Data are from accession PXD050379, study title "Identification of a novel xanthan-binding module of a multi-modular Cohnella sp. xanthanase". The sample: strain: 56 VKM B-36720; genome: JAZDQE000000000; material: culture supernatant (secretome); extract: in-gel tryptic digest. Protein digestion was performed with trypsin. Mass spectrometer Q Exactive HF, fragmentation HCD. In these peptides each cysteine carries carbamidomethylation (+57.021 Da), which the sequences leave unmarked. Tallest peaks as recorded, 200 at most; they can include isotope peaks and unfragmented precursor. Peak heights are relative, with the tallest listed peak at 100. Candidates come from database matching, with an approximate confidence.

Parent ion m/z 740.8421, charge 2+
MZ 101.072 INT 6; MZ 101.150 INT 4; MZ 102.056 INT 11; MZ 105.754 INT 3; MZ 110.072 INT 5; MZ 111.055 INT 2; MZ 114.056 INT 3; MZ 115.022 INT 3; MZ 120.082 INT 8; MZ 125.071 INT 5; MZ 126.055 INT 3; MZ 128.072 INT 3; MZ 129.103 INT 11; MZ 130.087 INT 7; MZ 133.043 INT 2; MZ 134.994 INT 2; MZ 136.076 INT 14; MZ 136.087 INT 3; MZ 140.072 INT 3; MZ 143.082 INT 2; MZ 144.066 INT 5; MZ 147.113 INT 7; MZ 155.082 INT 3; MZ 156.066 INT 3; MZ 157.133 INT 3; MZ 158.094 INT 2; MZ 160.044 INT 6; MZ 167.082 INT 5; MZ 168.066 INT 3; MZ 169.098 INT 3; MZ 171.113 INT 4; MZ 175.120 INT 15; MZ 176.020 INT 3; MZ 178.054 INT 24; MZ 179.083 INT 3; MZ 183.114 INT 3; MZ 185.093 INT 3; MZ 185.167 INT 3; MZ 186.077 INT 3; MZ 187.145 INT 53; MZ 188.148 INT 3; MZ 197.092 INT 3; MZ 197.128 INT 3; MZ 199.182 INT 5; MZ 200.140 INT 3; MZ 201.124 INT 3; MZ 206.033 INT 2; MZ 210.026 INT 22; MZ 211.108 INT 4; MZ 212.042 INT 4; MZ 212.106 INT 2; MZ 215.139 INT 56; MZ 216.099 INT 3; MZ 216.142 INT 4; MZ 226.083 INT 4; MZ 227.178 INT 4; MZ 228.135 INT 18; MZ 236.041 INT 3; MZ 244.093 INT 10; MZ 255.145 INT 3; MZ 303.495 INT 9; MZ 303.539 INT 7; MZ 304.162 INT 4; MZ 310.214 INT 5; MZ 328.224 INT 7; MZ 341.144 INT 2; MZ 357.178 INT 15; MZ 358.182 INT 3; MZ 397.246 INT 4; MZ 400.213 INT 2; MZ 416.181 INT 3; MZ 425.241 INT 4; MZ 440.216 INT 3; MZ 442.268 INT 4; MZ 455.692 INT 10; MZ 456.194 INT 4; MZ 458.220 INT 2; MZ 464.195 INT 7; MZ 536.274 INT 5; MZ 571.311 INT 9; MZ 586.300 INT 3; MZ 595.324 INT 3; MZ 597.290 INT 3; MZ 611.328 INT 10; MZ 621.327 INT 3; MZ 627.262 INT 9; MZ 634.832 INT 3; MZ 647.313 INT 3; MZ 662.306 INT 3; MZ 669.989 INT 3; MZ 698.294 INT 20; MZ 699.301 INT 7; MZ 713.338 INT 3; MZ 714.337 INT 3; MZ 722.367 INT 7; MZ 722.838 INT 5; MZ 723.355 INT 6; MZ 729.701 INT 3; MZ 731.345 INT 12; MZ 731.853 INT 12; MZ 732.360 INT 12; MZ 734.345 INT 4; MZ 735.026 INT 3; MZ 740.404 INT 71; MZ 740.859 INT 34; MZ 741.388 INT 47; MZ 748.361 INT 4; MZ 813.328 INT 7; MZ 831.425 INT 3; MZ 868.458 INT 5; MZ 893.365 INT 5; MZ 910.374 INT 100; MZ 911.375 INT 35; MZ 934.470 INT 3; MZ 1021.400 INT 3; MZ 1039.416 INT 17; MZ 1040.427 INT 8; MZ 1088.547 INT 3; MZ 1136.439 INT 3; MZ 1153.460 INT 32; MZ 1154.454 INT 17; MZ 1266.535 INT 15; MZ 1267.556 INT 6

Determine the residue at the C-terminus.
Arginine, symbol R.

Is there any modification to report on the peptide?
Modifications to report: none.

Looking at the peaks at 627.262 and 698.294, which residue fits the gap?
Observed 71.032, residue mass 71.037, matched to alanine (A).

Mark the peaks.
{"175.12": "y1 +R", "304.16": "y2 +E", "464.20": "y3 +C", "627.26": "y4 +Y", "698.29": "y5 +A", "813.33": "y6 +D", "910.37": "y7 +P", "455.69": "y7++", "1039.42": "y8 +E", "1153.46": "y9 +N", "1266.54": "y10 +L", "215.14": "b2 +TL", "328.22": "b3 +L", "442.27": "b4 +N", "571.31": "b5 +E", "158.09": "y1-NH3", "1021.40": "y8-H2O", "1136.44": "y9-NH3", "197.13": "b2-H2O", "310.21": "b3-H2O", "425.24": "b4-NH3", "187.15": "a2", "199.18": "internal LL-CO", "200.14": "internal LN-CO", "216.10": "internal NE-CO", "226.08": "internal NE-H2O", "227.18": "internal LL", "228.14": "internal LN", "244.09": "internal NE", "341.14": "internal NEP", "357.18": "internal LNE", "102.06": "imm. E", "133.04": "imm. C(cam)", "136.08": "imm. Y", "188.15": "a2 iso1", "216.14": "b2 iso1", "358.18": "internal LNE iso1", "456.19": "y7++ iso1", "699.30": "y5 iso1", "911.38": "y7 iso1", "1040.43": "y8 iso1", "1154.45": "y9 iso1"}

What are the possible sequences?
TLLNEPDAYCER
Assignment confidence: 0.99
Other contenders: none in contention

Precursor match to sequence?
Since the calculated m/z is 740.8405, the error works out to +2.2 ppm.

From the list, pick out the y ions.
y1, y2, y3, y4, y5, y6, y7, y8, y9 and y10.

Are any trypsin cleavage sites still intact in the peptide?
Missed cleavages: none.